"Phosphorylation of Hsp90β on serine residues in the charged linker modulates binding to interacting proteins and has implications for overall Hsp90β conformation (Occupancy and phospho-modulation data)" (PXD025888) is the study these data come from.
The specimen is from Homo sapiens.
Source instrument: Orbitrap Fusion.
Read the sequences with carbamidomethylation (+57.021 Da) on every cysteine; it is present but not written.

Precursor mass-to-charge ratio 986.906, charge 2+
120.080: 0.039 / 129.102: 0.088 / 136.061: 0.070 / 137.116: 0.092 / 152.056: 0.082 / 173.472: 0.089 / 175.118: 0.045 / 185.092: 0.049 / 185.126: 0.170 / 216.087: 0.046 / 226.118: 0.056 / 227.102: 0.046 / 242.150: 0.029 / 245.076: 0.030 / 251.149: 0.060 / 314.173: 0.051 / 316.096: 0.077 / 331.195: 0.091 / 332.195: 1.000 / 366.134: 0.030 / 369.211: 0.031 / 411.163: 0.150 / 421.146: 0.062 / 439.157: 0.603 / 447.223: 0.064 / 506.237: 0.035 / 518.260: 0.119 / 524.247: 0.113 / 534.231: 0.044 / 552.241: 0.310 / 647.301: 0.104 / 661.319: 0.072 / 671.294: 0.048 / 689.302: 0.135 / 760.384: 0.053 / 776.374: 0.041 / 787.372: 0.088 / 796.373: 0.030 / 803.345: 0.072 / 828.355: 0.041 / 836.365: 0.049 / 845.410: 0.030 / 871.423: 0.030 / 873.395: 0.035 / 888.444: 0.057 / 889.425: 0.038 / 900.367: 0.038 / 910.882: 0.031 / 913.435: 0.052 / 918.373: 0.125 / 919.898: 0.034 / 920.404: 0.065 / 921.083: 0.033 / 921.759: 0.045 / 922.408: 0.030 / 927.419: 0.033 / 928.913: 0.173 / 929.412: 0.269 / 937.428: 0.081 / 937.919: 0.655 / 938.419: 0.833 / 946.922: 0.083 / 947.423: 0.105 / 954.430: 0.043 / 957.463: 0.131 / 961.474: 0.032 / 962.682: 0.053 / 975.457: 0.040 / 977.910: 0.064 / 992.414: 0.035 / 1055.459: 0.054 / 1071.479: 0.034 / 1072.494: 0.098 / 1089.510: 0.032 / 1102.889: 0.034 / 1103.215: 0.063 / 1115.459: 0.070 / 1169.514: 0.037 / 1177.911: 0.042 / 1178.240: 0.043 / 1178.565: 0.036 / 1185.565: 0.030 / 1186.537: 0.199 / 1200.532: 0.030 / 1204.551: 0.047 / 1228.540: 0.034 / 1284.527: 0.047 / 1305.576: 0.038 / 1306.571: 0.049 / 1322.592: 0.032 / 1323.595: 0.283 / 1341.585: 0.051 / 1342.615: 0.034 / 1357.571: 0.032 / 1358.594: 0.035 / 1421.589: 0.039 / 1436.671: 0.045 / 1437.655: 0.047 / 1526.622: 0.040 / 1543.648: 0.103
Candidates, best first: {"[Acetyl]-SGDHLHNDS[Phospho]QIEADFR[Label:13C(6)15N(4)]": 0.99}
Formula: C72[13C]6H116N21[15N]4O33P; Source protein: DNA topoisomerase 1 (TOP1, P11387); Taxon: Homo sapiens
Peak assignments: 332.195 -> y2, 938.419 -> precursor-H3PO4++ M+1, 937.919 -> precursor-H3PO4++, 439.157 -> b4, 552.241 -> b5, 1323.595 -> y11-H3PO4, 1186.537 -> y10-H3PO4, 185.126 -> y1, 411.163 -> a4, 689.302 -> b6, 957.463 -> y8-H3PO4, 918.373 -> b8, 518.260 -> y4, 524.247 -> a5, 647.301 -> y5, 1543.648 -> b14-H3PO4, 1072.494 -> y9-H3PO4, 787.372 -> y13-H3PO4++, 803.345 -> b7, 1115.459 -> b10-H3PO4, 977.910 -> precursor-H2O++, 447.223 -> y3, 421.146 -> b4-H2O, 251.149 -> int(HL), 888.444 -> y7, 1055.459 -> y8, 760.384 -> y6, 314.173 -> int(IEA), 836.365 -> y13++, 671.294 -> b6-H2O, 1437.655 -> y12-H3PO4 M+1, 1284.527 -> y10, 1436.671 -> y12-H3PO4, 534.231 -> b5-H2O, 1421.589 -> y11, 120.080 -> immonium F, 900.367 -> b8-H2O, 1358.594 -> b12-H3PO4 M+1, 873.395 -> y15-H3PO4++, 1228.540 -> b11-H3PO4, 1357.571 -> b12-H3PO4, 871.423 -> y7-NH3, 242.150 -> int(QI)